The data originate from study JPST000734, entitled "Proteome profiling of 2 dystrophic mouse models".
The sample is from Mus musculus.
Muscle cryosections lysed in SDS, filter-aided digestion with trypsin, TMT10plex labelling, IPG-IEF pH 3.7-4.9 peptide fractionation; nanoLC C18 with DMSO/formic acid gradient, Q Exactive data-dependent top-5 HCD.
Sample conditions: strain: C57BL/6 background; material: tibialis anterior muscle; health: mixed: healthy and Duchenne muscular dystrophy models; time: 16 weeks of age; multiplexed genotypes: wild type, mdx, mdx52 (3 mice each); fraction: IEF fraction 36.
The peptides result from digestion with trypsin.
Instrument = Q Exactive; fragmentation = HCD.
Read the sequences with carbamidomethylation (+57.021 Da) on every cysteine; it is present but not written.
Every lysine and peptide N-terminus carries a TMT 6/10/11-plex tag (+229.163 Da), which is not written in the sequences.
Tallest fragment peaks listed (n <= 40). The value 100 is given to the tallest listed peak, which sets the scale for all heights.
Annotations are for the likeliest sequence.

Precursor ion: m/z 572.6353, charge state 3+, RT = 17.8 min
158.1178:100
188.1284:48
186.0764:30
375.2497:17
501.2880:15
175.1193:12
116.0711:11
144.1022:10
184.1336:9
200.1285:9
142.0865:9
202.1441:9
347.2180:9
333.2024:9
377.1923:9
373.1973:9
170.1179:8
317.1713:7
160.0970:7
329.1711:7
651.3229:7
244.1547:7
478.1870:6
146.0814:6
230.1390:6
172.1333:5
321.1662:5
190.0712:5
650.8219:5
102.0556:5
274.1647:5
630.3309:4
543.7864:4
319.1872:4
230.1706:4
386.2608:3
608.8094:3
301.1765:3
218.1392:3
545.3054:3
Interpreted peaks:
175.12  y1
545.31  y4
543.79  y8(2+)
386.26  b2
501.29  b3
630.33  b4
650.82  b9(2+)
102.06  imm. E
230.17  intact tag
651.32  b9(2+) 13C
Candidate sequences:
- GVDEQRQEEIQR 90%
PTMs: only the fixed ones
Mass error: +2.3 ppm
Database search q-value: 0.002
From protein: Cardiac-enriched FHL2-interacting protein (CEFIP, D3Z1D3)
Protein positions: 788-799
Protein's organism: Mus musculus